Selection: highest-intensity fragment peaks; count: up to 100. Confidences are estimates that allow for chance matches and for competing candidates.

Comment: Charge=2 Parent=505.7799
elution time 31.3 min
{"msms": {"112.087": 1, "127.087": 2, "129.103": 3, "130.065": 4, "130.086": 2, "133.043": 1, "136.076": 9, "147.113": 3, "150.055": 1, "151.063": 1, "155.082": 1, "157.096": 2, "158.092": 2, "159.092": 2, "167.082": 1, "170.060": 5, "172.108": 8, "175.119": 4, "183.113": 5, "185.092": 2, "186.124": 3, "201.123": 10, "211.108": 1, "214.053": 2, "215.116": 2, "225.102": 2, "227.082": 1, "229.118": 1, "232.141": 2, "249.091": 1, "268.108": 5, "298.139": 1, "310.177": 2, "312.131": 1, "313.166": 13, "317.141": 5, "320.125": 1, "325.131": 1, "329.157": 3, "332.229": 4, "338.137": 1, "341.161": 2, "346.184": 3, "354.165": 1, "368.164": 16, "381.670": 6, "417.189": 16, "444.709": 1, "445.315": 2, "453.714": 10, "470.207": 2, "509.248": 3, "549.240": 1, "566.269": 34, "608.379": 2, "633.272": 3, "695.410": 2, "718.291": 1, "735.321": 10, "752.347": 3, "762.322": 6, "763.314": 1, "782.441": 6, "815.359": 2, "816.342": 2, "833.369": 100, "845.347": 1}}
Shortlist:
* EVSSYIK(+57.02)K (40%)
Neutral mass: 1009.545 Da
Fragment matches: 129.103: y1-H2O+; 130.086: y1-NH3+; 136.076: Imm-Y; 147.113: y1+; 201.123: a2+; 211.108: b2-H2O+; 229.118: b2+; 298.139: b3-H2O+; 332.229: y2+; 445.315: y3+; 608.379: y4+; 695.410: y5+; 782.441: y6+

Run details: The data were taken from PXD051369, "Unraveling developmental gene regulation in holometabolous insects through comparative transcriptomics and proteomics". Material from Bombyx mori was analysed. Sample details: material: whole animal; time: egg, freshly laid (white); stage: egg. Digested with trypsin. MS/MS on Orbitrap Exploris 480, fragmentation by HCD.